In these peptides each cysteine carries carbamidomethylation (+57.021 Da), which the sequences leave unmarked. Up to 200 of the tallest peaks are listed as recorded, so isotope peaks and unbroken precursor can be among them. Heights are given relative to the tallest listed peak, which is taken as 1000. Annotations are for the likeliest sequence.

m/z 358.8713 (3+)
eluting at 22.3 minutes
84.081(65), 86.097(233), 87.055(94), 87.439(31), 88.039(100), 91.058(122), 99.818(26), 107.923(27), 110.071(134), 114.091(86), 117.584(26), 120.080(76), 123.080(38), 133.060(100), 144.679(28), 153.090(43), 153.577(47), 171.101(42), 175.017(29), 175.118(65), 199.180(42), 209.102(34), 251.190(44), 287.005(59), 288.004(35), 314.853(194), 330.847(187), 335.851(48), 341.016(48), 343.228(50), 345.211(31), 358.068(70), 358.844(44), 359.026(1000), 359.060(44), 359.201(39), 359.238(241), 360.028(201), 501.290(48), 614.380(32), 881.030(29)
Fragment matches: 133.060 [y1], 501.290 [b4], 614.380 [b5], 199.180 [a2], 86.097 [immonium L/I], 87.055 [immonium N], 110.071 [immonium H]
Possible peptides:
- LIHHLVSAAN | fairly high, 90%
Modifications: none | Elemental formula: C48H79N15O13 | Error: -5.7 ppm | Intensity explained: 17% | Cleavages seen: 3 of 9 | From protein: Glutamine amidotransferase (NITMOv2_0421, A0A0K2G8D1) | Neutral mass: 1073.592 Da | Residues whose order the peaks leave open: L1-H4, V6-A9

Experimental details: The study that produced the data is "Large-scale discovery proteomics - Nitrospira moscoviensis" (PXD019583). Sample from Nitrospira moscoviensis. Experimental condition: run type: fraction series; strain: M-1; genome: NZ_CP011801.1; material: cells; medium: NOB mineral salts medium with nitrite; setting: membrane bioreactor, steady state; extract: soluble protein fraction, high pH reversed-phase fractionated; fraction: high pH fraction 7. Proteins were cut into peptides with trypsin. The experiment used Q Exactive as its mass spectrometer.